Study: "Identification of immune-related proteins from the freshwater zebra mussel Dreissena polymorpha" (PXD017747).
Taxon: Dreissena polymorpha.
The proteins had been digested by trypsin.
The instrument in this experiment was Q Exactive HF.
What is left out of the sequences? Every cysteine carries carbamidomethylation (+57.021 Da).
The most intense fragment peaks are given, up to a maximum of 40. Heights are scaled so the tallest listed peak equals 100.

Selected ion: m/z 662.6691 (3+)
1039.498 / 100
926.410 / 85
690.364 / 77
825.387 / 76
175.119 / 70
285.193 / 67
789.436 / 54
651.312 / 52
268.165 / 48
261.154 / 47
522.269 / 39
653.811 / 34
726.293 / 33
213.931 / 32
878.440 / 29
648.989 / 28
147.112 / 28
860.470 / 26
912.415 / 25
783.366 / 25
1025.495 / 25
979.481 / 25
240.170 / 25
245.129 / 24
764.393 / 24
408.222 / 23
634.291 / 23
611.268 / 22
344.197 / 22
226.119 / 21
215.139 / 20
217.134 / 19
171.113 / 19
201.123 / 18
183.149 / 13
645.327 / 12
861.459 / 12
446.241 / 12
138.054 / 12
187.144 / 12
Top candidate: KVMSPFVAM(ox)TNIENFNK (confidence 99%)
Modifications: oxidation on M9; Precursor error: +5.2 ppm; Matched intensity: 35%; Protein: Calponin-homology (CH) domain-containing protein (DPMN_010357, A0A9D4S1G5); Position in protein: 90-106; Neutral mass: 1984.985 Da; Stretches of unproven order: K1-S4, P5-F6
Peak labels: y1+ = 147.112 | y2+ = 261.154 | int(PFV) = 344.197 | y3+ = 408.222 | b4+ = 446.241 | y4+ = 522.269 | y5-NH3+ = 634.291 | y5+ = 651.312 | b6+ = 690.364 | y6+ = 764.393 | b7+ = 789.436 | b8+ = 860.470 | y7+ = 878.440 | y8+ = 979.481